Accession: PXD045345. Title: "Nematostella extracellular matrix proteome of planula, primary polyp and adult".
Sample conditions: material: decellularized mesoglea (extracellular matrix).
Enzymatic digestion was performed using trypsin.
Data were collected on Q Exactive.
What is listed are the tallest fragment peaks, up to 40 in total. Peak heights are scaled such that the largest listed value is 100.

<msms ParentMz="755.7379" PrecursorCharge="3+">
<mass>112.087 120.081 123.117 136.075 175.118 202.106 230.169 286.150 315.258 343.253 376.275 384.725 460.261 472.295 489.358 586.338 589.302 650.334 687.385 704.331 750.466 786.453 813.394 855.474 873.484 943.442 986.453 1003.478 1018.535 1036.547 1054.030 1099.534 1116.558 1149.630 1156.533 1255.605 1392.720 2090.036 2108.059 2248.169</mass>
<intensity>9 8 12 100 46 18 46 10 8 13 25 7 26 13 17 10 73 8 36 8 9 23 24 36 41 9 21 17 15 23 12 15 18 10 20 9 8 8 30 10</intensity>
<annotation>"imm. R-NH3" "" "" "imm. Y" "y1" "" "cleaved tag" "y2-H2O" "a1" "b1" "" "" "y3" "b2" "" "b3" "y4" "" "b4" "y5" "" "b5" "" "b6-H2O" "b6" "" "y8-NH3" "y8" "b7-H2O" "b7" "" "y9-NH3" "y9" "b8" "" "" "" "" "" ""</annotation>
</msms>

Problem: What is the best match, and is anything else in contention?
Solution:
#1 (tmt)-IENTVSYILGELDERER - 99%

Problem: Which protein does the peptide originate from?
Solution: V-type proton ATPase subunit D (NEMVEDRAFT_v1g104847, A7S4Z2), residues 179 to 195.

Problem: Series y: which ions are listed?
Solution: y1, y3, y4, y5, y8 and y9.

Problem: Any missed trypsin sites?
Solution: The sequence shows 1: after R15.

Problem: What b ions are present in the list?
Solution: b1, b2, b3, b4, b5, b6, b7 and b8.